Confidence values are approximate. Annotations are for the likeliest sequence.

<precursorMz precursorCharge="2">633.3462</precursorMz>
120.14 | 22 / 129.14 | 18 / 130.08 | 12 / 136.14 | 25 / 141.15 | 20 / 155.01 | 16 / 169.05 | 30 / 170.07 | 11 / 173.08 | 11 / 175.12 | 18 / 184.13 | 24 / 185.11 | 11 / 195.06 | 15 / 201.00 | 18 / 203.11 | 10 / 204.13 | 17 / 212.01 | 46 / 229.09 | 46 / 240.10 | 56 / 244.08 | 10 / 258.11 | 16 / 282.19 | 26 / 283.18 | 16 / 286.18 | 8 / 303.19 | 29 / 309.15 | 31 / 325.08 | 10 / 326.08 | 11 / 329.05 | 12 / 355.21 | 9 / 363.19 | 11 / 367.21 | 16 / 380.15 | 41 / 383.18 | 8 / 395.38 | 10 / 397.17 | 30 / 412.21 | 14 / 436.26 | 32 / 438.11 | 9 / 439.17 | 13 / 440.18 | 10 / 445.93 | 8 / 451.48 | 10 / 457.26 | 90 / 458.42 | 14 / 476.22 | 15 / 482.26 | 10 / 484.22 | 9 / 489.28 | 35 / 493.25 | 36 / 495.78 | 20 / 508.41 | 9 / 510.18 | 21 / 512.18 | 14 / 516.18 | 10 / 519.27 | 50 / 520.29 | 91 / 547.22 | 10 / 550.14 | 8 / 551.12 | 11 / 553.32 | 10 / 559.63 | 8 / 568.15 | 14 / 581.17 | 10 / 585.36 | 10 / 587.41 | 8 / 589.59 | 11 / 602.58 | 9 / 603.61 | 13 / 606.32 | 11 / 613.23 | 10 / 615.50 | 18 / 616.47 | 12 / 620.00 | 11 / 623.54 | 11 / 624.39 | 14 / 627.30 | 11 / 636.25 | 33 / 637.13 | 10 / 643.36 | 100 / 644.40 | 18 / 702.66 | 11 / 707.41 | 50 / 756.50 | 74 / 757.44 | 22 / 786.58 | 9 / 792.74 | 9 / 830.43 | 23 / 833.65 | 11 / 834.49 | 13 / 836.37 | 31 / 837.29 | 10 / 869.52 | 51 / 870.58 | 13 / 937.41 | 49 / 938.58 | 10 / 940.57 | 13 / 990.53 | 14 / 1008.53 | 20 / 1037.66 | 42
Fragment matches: y1-H2O (129.14) | a2 (201.00) | y2 (204.13) | b2-NH3 (212.01) | b2 (229.09) | y3-NH3 (286.18) | y3 (303.19) | b3-NH3 (309.15) | b3 (326.08) | b4-NH3 (380.15) | b4 (397.17) | y5 (457.26) | y5 M+1 (458.42) | a5 (482.26) | b5-NH3 (493.25) | b5 (510.18) | y11++ (519.27) | b6-NH3 (606.32) | precursor-H2O++ (624.39) | y7 (643.36) | y7 M+1 (644.40) | y8 (756.50) | y8 M+1 (757.44) | y9 (869.52) | y9 M+1 (870.58) | y10 (940.57) | y11 (1037.66)
First choice: NNPALIGEPGVGK, probability 99%
Modified residues: none
Formula: C55H92N16O18
Calculated monoisotopic mass: 1264.6776 Da
Matched intensity: 42%
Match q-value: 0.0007
Protein match: Chaperone protein ClpB (clpB, A0A147J981)
Residues: 203-215
Observed mass: 1264.678 Da
Stretches of unproven order: G7-E8, P9-G10, G12-K13

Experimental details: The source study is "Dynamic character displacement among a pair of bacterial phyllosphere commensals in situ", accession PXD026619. Species listed for the study: Rhizobium sp. Leaf68 and Sphingomonas sp. Leaf257. Digestion was done with trypsin. Spectra were acquired by HCD fragmentation; the instrument was Orbitrap Fusion. Fragments were measured at unit resolution, so match them within 0.5 m/z.